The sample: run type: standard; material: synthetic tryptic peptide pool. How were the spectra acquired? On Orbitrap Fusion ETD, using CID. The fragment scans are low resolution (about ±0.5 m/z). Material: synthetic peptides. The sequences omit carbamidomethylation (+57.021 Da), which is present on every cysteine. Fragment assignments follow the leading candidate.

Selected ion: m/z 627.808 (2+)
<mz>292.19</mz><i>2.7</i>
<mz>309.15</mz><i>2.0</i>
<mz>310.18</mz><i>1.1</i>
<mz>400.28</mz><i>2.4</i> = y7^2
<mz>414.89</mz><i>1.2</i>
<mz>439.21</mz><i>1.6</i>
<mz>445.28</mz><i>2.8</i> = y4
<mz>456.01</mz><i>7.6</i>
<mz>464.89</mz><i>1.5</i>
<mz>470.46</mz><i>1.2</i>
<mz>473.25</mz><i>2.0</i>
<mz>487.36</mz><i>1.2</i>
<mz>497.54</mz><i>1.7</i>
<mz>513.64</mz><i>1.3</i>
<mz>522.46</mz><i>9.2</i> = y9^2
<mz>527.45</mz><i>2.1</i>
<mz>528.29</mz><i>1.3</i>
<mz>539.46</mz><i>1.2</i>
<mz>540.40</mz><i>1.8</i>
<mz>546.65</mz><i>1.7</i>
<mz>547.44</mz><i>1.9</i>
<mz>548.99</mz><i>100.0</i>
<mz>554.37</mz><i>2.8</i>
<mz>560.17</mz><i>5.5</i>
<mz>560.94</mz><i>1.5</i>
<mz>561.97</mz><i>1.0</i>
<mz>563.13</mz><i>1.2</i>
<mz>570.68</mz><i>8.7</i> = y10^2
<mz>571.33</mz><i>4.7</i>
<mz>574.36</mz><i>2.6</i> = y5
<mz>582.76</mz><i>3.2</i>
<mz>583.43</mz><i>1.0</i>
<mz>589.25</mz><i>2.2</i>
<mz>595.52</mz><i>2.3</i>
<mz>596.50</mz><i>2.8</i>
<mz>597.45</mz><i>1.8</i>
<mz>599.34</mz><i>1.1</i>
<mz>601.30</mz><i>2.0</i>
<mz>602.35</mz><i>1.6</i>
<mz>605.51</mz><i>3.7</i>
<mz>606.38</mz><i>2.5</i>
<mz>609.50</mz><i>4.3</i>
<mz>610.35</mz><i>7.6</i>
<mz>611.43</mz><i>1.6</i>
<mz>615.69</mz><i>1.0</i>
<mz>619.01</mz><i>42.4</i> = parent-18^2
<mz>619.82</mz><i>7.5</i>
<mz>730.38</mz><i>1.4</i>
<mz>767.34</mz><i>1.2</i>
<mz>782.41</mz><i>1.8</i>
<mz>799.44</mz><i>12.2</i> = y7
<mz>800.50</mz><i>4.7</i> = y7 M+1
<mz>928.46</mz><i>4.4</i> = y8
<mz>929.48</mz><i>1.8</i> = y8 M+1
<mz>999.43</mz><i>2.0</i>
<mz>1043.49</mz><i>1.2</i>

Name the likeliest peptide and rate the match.
NPDEPKEGVNR [0.99]

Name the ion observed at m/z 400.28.
The ion observed at m/z 400.28 is y7^2. It represents the last 7 residues (PKEGVNR), charge 2+.

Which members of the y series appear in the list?
y4, y5, y7, y8, y9 and y10.